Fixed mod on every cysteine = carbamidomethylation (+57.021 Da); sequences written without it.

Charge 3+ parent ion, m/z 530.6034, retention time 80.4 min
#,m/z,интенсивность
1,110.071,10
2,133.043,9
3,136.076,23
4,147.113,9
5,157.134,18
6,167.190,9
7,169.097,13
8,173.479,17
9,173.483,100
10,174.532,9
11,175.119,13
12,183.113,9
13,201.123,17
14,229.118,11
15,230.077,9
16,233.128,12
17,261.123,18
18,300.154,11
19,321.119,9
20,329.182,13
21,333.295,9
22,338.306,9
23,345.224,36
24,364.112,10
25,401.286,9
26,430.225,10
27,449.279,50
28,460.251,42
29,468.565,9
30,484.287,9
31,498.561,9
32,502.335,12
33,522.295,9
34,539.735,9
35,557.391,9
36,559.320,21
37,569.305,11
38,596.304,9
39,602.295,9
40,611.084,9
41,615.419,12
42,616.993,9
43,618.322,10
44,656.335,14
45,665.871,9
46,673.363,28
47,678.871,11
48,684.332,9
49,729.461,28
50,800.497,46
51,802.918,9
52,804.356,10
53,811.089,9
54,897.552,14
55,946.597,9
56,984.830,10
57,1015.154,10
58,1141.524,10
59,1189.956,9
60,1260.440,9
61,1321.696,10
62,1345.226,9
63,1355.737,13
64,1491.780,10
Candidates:
1) ISQICSDLNVDGIR (near certain)
Mass error: +0.3 ppm
Intensity explained: 23%
Bond coverage: 9 of 13
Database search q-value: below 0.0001
Residues whose order the peaks leave open: I1-S2, I4-C5, S6-D7, G12-I13
Fragment annotation: 133.04 -> imm. C(cam), 175.12 -> y1, 183.11 -> b2-18, 201.12 -> b2, 329.18 -> b3, 345.22 -> y3, 460.25 -> y4, 559.32 -> y5, 602.30 -> b5, 656.34 -> y6-17, 673.36 -> y6, 804.36 -> b7
Probably co-isolated: YPANITLLR, charge 2, m/z 530.81; its peaks: 261.12 -> b2, 401.29 -> y3, 502.34 -> y4, 615.42 -> y5, 729.46 -> y6, 800.50 -> y7, 897.55 -> y8

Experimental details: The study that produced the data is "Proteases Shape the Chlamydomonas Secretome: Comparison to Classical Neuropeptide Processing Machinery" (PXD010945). Sample origin: Chlamydomonas reinhardtii. Recorded for this sample: material: soluble secretome of mating gametes; extract: SDS-PAGE gel slice, tryptic digest. Peptides were produced with trypsin as the protease. The instrument in this experiment was Orbitrap Fusion; ions were fragmented by HCD.